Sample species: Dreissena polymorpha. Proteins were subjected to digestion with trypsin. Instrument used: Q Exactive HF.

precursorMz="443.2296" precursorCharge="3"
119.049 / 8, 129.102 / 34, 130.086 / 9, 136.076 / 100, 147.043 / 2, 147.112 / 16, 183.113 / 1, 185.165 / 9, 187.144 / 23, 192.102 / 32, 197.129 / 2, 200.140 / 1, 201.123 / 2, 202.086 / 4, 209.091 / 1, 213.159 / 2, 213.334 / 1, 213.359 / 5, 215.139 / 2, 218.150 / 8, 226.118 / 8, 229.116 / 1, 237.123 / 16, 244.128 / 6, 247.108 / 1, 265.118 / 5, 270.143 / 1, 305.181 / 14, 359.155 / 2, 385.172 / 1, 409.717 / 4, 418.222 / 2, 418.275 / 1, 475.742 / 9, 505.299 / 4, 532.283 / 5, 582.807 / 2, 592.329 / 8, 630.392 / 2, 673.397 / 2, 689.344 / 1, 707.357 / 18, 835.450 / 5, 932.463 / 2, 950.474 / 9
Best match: YTLDKDSSISAK - very strong, 99%
Calculated monoisotopic mass: 1326.6667 Da
Intensity explained: 79%
Bond coverage: 10 of 11
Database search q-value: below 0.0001
Taxon: Dreissena polymorpha
Order not shown by the fragments: S8-I9
Fragment annotation:
129.102 → y1-H2O
130.086 → y1-NH3
136.076 → Y immonium
147.112 → y1
187.144 → int(TL-CO)
197.129 → int(TL-H2O)
200.140 → y2-H2O
201.123 → y2-NH3
215.139 → int(TL)
218.150 → y2
229.116 → int(LD)
237.123 → a2
244.128 → int(DK)
247.108 → b2-H2O
265.118 → b2
305.181 → y3
359.155 → int(DKD)
409.717 → y8-NH3(2+)
475.742 → y9(2+)
505.299 → y5
532.283 → y10(2+)
582.807 → y11(2+)
592.329 → y6
689.344 → y7-H2O
707.357 → y7
835.450 → y8
932.463 → y9-H2O
950.474 → y9